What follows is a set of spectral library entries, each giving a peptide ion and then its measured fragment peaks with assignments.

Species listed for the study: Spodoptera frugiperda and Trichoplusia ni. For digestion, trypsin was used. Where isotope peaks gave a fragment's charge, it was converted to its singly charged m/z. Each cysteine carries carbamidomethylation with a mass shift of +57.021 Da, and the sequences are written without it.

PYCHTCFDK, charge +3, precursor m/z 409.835
110.072	100	H immonium
119.082	9	?
120.081	60	F immonium
129.102	71	y1-H2O
130.086	62	y1-NH3
133.043	17	C(cam) immonium
136.076	86	Y immonium
145.097	8	?
147.113	49	y1
158.092	8	?
175.119	73	?
181.097	39	?
185.071	17	?
226.119	16	?
233.129	32	a2
235.120	16	?
239.114	11	internal HT
253.075	8	?
262.085	15	internal TC
262.140	26	y2
270.103	8	internal CH-CO
280.112	14	?
281.070	8	?
298.097	31	internal CH
312.178	9	?
392.203	10	?
399.145	8	internal CHT
421.154	9	b3
461.159	8	internal YCH
530.218	41	?
549.281	8	?
569.238	21	y4
643.228	10	?
661.239	11	?
670.286	23	y5
789.334	20	y6-H2O
791.298	8	?
807.345	27	y6
955.584	18	?
967.377	10	y7
Assignment confidence: confident

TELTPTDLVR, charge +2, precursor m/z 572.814
110.072	34	?
120.081	38	?
129.103	24	?
133.061	30	?
136.076	29	?
147.113	17	?
159.077	22	?
169.134	18	?
175.119	54	y1
187.144	29	?
189.087	25	?
197.129	27	?
201.124	32	?
203.103	51	a2
215.139	50	?
217.082	37	?
228.098	35	?
229.118	17	?
231.098	71	b2
246.108	16	?
255.145	90	?
268.166	19	?
272.171	23	?
276.065	33	?
326.180	28	?
329.145	24	?
332.109	18	?
355.198	18	?
387.271	16	y3
424.219	42	?
442.230	37	?
456.293	19	?
457.296	100	?
555.308	19	?
631.380	17	?
699.416	17	?
700.400	87	y6
801.445	27	y7
827.498	29	?
914.530	28	y8
Assignment confidence: confident

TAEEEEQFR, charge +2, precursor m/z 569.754
110.071	7	?
127.087	3	?
129.066	3	?
129.102	5	?
136.076	2	?
145.097	100	a2
147.113	2	?
155.081	5	b2-H2O
158.092	6	y1-NH3
173.092	61	b2
175.119	23	y1
195.076	5	?
201.087	9	internal AE
213.087	7	?
231.097	5	internal EE-CO
240.097	3	internal EQ-H2O
241.081	17	internal EE-H2O
244.165	2	?
258.107	3	internal EQ
259.092	11	internal EE
284.123	4	b3-H2O
302.134	6	b3
305.160	5	y2-NH3
322.187	15	y2
352.112	3	?
369.140	3	?
370.123	5	internal EEE-H2O
388.133	2	internal EEE
433.219	6	y3-NH3
450.245	19	y3
561.277	3	y4-H2O
562.263	3	y4-NH3
579.287	25	y4
690.316	8	y5-H2O
708.329	34	y5
819.360	12	y6-H2O
837.372	45	y6
948.401	18	y7-H2O
966.414	57	y7
1037.453	10	y8
Assignment confidence: confident

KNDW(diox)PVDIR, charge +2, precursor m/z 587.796
110.072	2	?
120.081	2	?
129.102	31	?
136.076	2	?
147.113	3	?
156.113	2	?
158.092	2	y1-NH3
169.133	2	?
174.055	5	?
175.119	18	y1
191.081	2	?
202.050	2	?
208.108	2	?
209.091	3	?
226.118	5	b2-NH3
230.077	3	internal ND
243.145	3	b2
271.176	5	y2-NH3
288.203	100	y2
312.154	7	internal PVD
340.161	2	b3-H2O
341.144	3	b3-NH3
358.172	5	b3
375.198	2	?
403.230	2	y3
448.145	4	internal NDW(diox)
530.223	3	internal DW(diox)PV
559.214	2	b4-NH3
576.242	3	b4
599.350	15	y5
800.393	15	y6-NH3
817.419	9	y6
870.361	3	b7-NH3
887.387	7	b7
932.446	9	y7
1029.464	3	y8-NH3
1046.489	17	y8
1057.459	4	?
1157.555	2	?
1174.578	3	p
Assignment confidence: fairly confident

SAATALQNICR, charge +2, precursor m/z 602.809
110.072	31	?
120.081	21	?
131.082	71	a2
145.097	19	internal AT-CO
155.082	20	internal AT-H2O
159.077	100	b2
173.092	29	internal AT
175.119	42	y1
185.092	26	?
185.165	40	?
213.160	68	?
215.139	22	?
226.119	30	?
230.114	35	b3
243.134	51	?
259.092	30	?
276.135	15	?
277.104	12	?
313.152	33	b4-H2O
318.123	14	y2-NH3
331.161	12	b4
335.149	27	y2
356.191	12	internal LQN
366.178	13	?
384.187	21	b5-H2O
448.234	14	y3
530.306	13	?
562.277	49	y4
667.363	29	?
673.310	20	y5-NH3
690.335	77	y5
803.419	87	y6
874.455	75	y7
893.459	12	?
950.481	13	?
951.483	32	?
975.504	44	y8
1046.542	23	y9
1049.547	20	?
1160.586	13	?
Assignment confidence: confident